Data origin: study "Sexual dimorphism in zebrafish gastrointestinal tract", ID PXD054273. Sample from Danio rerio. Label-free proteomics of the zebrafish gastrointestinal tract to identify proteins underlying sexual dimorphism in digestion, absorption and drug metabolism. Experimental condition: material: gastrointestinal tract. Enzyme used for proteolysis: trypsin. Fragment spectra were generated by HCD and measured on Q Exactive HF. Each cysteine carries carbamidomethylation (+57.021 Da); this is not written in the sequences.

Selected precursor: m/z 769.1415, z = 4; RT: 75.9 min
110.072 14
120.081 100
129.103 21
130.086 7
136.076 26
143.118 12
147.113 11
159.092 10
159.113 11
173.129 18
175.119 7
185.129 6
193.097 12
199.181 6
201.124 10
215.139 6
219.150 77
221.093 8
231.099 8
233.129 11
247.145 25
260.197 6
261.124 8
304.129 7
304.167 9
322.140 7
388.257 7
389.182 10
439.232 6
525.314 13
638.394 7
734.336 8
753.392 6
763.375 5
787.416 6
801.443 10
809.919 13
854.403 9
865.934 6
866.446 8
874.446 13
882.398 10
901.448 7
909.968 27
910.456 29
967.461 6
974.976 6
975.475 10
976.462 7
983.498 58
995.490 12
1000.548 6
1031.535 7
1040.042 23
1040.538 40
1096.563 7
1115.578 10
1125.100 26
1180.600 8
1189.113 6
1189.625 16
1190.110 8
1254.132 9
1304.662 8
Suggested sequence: FVGYTEQGLIFAENFNKDQAYLHQLK
Probability: 99%
PTMs: none
Share of listed intensity explained: 75%
Cleavages seen: 17 of 25
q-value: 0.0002
Organism: Danio rerio
Observed mass: 3072.537 Da
Residues the ladder does not order: F1-V2, Y4-E6, N14-K17, Q19-Y21
Fragment annotation: 110.072 H immonium | 120.081 F immonium | 129.103 y1-H2O | 130.086 y1-NH3 | 136.076 Y immonium | 147.113 y1 | 193.097 internal GY-CO | 219.150 a2 | 221.093 internal GY | 231.099 internal TE | 247.145 b2 | 260.197 y2 | 304.129 internal GYT-H2O | 304.167 b3 | 322.140 internal GYT | 388.257 y3 | 525.314 y4 | 638.394 y5 | 809.919 y13²⁺ | 854.403 a8 | 865.934 y14-NH3²⁺ | 874.446 y14²⁺ | 882.398 b8 | 901.448 y15-NH3²⁺ | 909.968 y15²⁺ | 974.976 y16-NH3²⁺ | 975.475 y16-NH3²⁺+i | 983.498 y16²⁺ | 995.490 b9 | 1000.548 y8 | 1031.535 y17-NH3²⁺ | 1040.042 y17²⁺ | 1040.538 y17²⁺+i | 1096.563 y18²⁺ | 1115.578 y9 | 1125.100 y19²⁺ | 1180.600 y20-NH3²⁺ | 1189.113 y20²⁺ | 1189.625 y20²⁺+i